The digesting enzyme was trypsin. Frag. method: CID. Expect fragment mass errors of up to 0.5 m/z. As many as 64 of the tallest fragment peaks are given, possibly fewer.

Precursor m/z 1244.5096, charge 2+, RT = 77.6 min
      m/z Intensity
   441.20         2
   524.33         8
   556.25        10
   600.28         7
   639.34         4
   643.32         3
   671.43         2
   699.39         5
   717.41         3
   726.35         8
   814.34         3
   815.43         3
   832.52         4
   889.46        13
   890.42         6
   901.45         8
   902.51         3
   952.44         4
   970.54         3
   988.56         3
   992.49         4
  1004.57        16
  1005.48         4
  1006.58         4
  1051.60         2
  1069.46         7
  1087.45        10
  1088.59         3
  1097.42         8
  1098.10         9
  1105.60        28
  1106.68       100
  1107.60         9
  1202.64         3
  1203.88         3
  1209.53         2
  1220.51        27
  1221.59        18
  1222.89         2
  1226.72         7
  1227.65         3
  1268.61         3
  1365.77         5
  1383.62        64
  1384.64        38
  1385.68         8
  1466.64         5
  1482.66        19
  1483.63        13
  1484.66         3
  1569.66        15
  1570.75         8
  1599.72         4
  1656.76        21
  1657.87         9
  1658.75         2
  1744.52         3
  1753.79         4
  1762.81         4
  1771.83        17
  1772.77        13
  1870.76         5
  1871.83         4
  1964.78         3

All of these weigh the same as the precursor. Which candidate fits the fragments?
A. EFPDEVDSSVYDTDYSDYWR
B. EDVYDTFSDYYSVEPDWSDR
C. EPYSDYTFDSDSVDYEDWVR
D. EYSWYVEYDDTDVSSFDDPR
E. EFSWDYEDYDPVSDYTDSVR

Answer: A, EFPDEVDSSVYDTDYSDYWR. Tally of matched b and y ions: 22 for A, 0 for B, 1 for C, 1 for D and 1 for E.

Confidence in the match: 0.99
Assignments: {"y3": 524.33, "y4": 639.34, "y5": 726.35, "y6": 889.46, "y7": 1004.57, "y9": 1220.51, "y10": 1383.62, "y11": 1482.66, "y12": 1569.66, "y13": 1656.76, "y14": 1771.83, "y15": 1870.76, "y18++": 1106.68, "b6": 717.41, "b7": 832.52, "b11": 1268.61, "b13": 1484.66, "b14": 1599.72, "b15": 1762.81, "b17": 1964.78, "y9-H2O": 1202.64, "y14-H2O": 1753.79, "b5-H2O": 600.28, "b6-H2O": 699.39, "b7-H2O": 814.34, "b8-H2O": 901.45, "b9-H2O": 988.56, "b13-H2O": 1466.64, "b10-H2O or y8-H2O": 1087.45, "y8 or b10": 1105.60, "y6 13C": 890.42, "b8-H2O 13C": 902.51, "y7 13C": 1005.48, "y9 13C": 1221.59, "y10 13C": 1384.64, "y11 13C": 1483.63, "y12 13C": 1570.75, "y13 13C": 1657.87, "y14 13C": 1772.77, "y15 13C": 1871.83}